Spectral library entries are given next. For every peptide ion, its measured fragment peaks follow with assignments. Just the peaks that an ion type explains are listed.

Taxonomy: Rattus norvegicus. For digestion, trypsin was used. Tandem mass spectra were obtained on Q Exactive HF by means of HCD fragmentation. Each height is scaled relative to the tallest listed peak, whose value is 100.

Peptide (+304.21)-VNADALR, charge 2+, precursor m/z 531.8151
157.108: 4.4 (y1-H2O)
157.134: 6.7 (int(AL-CO))
158.092: 21.5 (y1-NH3)
175.119: 100.0 (y1)
185.128: 5.4 (int(AL))
186.087: 8.5 (int(NA))
187.071: 3.9 (int(AD))
258.108: 3.0 (int(ADA))
271.176: 8.5 (y2-NH3)
288.203: 7.8 (y2)
301.114: 6.4 (int(NAD))
305.214: 23.1 (tag ion)
342.213: 3.8 (y3-NH3)
359.240: 63.4 (y3)
372.151: 8.1 (int(NADA))
376.288: 7.3 (a1)
404.283: 16.3 (b1)
457.240: 4.6 (y4-NH3)
518.326: 8.7 (b2)
545.305: 3.5 (y5)
589.363: 4.9 (b3)
642.321: 5.7 (y6-NH3)
659.344: 3.3 (y6)
704.389: 23.0 (b4)
775.426: 8.8 (b5)
ID confidence: very high

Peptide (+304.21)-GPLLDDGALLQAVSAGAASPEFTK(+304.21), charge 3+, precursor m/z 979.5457
120.081: 19.0 (imm(F))
185.092: 9.0 (int(SP))
199.108: 8.0 (int(PE-CO))
200.103: 18.4 (int(QA))
227.103: 15.9 (int(PE))
227.175: 9.4 (int(LL))
242.150: 28.3 (int(LQ))
288.082: 23.7 (int(DDG))
305.214: 25.8 (tag ion)
313.187: 13.9 (int(LQA))
344.145: 6.9 (int(LDD))
362.236: 17.3 (b1)
401.167: 9.3 (int(LDDG))
451.320: 88.0 (y1)
544.378: 7.2 (a3)
552.368: 34.5 (y2)
572.373: 64.1 (b3)
685.457: 49.5 (b4)
699.436: 28.3 (y3)
800.484: 17.9 (b5)
828.479: 9.8 (y4)
915.510: 18.0 (b6)
925.531: 61.3 (y5)
972.532: 24.2 (b7)
1012.563: 27.3 (y6)
1015.574: 14.0 (a8)
1025.561: 10.0 (b8-H2O)
1043.570: 100.0 (b8)
1083.600: 9.2 (y7)
1156.654: 45.4 (b9)
1211.661: 13.0 (y9)
1269.738: 17.0 (b10)
ID confidence: very high

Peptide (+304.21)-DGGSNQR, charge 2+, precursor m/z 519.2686
158.093: 7.5 (y1-NH3)
175.119: 38.0 (y1)
202.082: 2.6 (int(GGS))
286.151: 7.6 (y2-NH3)
303.178: 8.6 (y2)
305.215: 2.7 (tag ion)
316.125: 3.6 (int(GGSN))
400.194: 6.3 (y3-NH3)
420.241: 8.5 (b1)
477.263: 7.6 (b2)
534.285: 10.4 (b3)
593.322: 4.0 (a4)
600.284: 3.2 (y6-H2O)
601.269: 8.2 (y6-NH3)
603.306: 4.0 (b4-H2O)
618.296: 100.0 (y6)
621.316: 5.0 (b4)
735.359: 6.7 (b5)
ID confidence: very high